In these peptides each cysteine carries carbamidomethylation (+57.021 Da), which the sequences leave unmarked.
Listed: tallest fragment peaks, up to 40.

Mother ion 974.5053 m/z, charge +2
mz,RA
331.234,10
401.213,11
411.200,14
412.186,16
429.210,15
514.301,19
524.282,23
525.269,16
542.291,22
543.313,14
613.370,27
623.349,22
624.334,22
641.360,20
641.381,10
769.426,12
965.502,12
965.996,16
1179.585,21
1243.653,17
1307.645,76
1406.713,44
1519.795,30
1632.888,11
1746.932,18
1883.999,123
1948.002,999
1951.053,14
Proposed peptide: SNGGLLVGATM[Oxidation]TMRPDLAK
Confidence in the match: 0.50
Lower-ranked matches: SNGGLLVGATMTM[Oxidation]RPDLAK 0.40
Localization is not certain.
Measured neutral mass: 1946.996 Da
Peak labels for the first candidate: 331.234 y3, 543.313 y5, 1179.585 y10, 1307.645 y12, 1406.713 y13, 1519.795 y14, 1632.888 y15, 1746.932 y17, 429.210 b5, 542.291 b6, 641.360 b7, 769.426 b9, 1243.653 y12-CH4SO, 411.200 b5-H2O, 412.186 b5-NH3, 524.282 b6-H2O, 525.269 b6-NH3, 623.349 b7-H2O, 624.334 b7-NH3, 401.213 a5, 514.301 a6, 613.370 a7, 965.502 prec-H2O++, 965.996 prec-NH3++, 1948.002 prec

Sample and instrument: This sample is of Chryseobacterium nematophagum origin. Experimental condition: material: culture supernatant (secreted proteins); time: overnight culture; extract: TCA precipitation. The proteins underwent trypsin digestion. Tandem mass spectra were obtained on timsTOF HT.